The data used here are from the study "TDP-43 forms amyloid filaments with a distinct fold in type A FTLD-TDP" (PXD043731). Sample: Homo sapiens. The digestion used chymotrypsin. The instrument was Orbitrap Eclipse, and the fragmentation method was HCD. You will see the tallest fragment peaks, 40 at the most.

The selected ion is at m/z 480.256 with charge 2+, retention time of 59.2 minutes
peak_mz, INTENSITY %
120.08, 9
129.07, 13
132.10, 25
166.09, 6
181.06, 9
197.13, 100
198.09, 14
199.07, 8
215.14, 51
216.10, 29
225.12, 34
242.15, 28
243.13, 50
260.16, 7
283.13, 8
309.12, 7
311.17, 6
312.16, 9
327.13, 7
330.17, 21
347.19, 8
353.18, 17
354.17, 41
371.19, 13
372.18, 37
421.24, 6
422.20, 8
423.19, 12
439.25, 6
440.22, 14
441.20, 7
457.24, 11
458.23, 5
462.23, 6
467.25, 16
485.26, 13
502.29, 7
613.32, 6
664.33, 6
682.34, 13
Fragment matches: 132.10 [y1], 260.16 [y2], 347.19 [y3], 243.13 [b2], 372.18 [b3], 485.26 [b4], 613.32 [b5], 242.15 [y2-H2O], 330.17 [y3-NH3], 457.24 [y4-H2O], 458.23 [y4-NH3], 225.12 [b2-H2O], 354.17 [b3-H2O], 467.25 [b4-H2O], 682.34 [b6-H2O], 215.14 [a2], 198.09 [internal-QS-H2O], 216.10 [internal-QS], 353.18 [internal-ELQ-H2O], 371.19 [internal-ELQ]
Assignment: EIELQSQL - very strong, 99%
Formula: C41H70N10O16; Bond coverage: 6 of 7; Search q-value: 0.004; Measured neutral mass: 958.497 Da